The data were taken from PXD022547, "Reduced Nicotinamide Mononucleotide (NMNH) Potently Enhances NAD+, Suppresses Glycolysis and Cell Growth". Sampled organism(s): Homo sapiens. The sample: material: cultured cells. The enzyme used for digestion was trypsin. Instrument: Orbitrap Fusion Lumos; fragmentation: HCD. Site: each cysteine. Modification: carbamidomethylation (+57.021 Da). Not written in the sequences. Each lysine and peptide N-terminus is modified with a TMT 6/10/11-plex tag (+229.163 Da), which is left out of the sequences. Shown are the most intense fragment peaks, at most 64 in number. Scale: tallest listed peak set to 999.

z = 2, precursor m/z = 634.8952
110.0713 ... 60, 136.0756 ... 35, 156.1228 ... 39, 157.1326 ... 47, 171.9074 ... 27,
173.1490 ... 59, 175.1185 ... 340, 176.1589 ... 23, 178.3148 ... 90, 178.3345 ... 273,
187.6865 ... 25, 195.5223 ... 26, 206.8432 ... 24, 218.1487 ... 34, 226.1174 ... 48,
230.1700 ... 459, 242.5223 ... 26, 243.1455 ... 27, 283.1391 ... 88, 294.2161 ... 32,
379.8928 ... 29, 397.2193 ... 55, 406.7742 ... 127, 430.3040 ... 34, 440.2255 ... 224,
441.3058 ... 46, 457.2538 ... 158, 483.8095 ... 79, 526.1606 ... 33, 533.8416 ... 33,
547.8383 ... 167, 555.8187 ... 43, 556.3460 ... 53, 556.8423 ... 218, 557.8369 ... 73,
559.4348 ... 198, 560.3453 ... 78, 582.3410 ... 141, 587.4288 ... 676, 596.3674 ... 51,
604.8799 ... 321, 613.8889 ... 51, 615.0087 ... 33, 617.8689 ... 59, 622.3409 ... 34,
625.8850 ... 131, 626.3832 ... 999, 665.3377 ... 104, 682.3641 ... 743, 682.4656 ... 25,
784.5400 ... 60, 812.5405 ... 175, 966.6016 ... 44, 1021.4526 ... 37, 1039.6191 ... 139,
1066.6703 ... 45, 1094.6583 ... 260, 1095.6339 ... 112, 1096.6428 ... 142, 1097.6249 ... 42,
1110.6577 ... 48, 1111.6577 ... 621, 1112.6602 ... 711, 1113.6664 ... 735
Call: KPQPGQR
P(correct): 0.45
Neutral mass: 1267.776 Da
Peaks accounted for: p-17^2 626.3832, y6 682.3641, b1 587.4288, intact tag 230.1700, y1 175.1185, b6 1094.6583, y4-17 440.2255, a1 559.4348, b3 812.5405, b6^2 547.8383, y4 457.2538, p-18^2 625.8850, y6-17 665.3377, QPG internal 283.1391, b5^2 483.8095, a3 784.5400, PQ internal 226.1174, a6 1066.6703, b5 966.6016